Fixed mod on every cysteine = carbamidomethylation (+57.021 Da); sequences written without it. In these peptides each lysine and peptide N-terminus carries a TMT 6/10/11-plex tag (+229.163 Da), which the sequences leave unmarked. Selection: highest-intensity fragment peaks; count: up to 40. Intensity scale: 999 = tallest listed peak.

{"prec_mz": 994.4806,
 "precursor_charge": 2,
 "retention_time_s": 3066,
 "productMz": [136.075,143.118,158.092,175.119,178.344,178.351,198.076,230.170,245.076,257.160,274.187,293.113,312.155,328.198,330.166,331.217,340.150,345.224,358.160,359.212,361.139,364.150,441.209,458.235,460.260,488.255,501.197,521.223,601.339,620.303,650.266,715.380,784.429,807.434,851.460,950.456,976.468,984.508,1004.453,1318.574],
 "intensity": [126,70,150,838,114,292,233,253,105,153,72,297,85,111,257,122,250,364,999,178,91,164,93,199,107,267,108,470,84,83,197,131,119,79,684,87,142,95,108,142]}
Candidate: EELNCEAEGGLVPADR
Posterior probability: 0.99
Runners-up: nothing close
Modified residues: only the fixed ones
Molecular formula: C79[13C]4H135N22[15N]O31S
Calculated monoisotopic mass: 1986.9520 Da
Error: -2.7 ppm
Bonds covered: 9 of 15
Organism: Homo sapiens
Stretches of unproven order: C5-E6, A7-E8, L11-V12, P13-D15
Peak labels: y1-NH3 = 158.092 | y1 = 175.119 | intact tag = 230.170 | a1 = 331.217 | b1 = 359.212 | y4-NH3 = 441.209 | y4 = 458.235 | a2 = 460.260 | b2 = 488.255 | b3 = 601.339 | b4 = 715.380 | y8 = 784.429 | y10 = 984.508 | b6 = 1004.453 | b10 = 1318.574

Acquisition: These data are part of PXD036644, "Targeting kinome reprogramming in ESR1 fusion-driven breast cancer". Species listed for the study: Homo sapiens and Mus musculus. Cryo-pulverized tumors lysed in 8M urea, LysC/trypsin digested, TMT11 labelled, high-pH RP fractionated (96 to 25 fractions); Fe-NTA phosphopeptide enrichment; Easy-nLC 1200 with Orbitrap Fusion Lumos, HCD. Sample details: material: patient-derived xenograft tumor; clinical group: ER-positive breast cancer; fraction: 04. Protease: trypsin. The technique used to fragment the peptides was HCD.